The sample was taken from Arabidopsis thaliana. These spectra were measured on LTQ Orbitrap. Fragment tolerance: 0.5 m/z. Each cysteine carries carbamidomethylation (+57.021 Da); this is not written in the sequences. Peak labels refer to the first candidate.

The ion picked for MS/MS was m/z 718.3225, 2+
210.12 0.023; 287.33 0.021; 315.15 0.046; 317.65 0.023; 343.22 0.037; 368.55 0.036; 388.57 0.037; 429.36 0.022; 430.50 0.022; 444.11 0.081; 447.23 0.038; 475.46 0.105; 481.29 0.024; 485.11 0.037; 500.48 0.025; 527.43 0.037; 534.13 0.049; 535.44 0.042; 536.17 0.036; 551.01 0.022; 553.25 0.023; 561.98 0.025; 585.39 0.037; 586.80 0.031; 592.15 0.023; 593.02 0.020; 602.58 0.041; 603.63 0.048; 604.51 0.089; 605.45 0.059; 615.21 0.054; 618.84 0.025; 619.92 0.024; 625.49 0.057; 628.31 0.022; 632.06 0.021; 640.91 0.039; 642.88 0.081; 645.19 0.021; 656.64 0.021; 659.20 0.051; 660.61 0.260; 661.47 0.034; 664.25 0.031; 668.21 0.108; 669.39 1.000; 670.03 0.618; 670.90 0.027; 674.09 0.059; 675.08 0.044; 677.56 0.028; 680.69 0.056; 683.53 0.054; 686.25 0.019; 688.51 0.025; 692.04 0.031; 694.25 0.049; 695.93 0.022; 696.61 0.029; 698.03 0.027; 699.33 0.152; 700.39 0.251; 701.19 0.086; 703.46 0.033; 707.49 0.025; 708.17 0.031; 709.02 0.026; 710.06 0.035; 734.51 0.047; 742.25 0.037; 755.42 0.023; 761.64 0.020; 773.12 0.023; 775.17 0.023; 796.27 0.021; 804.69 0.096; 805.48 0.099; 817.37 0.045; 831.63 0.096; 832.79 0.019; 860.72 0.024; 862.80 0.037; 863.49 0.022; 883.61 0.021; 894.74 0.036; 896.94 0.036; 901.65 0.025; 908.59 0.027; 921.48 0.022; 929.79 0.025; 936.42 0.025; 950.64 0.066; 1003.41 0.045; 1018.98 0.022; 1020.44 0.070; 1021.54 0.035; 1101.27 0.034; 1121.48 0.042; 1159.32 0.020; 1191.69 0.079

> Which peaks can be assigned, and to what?
315.15 = b2+, 475.46 = y5+, 604.51 = y6+, 669.39 = parent-H3PO4++, 700.39 = y7-NH3+, 734.51 = b7-H3PO4+, 804.69 = y8+, 863.49 = b8-H3PO4+, 950.64 = b9-H3PO4+, 1191.69 = b12-H3PO4+

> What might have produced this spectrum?
S(+79.97)FTSESLESAGLK (very strong, 98%)

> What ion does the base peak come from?
What appears at m/z 669.39 is parent-H3PO4++, namely the whole peptide after loss of phosphoric acid.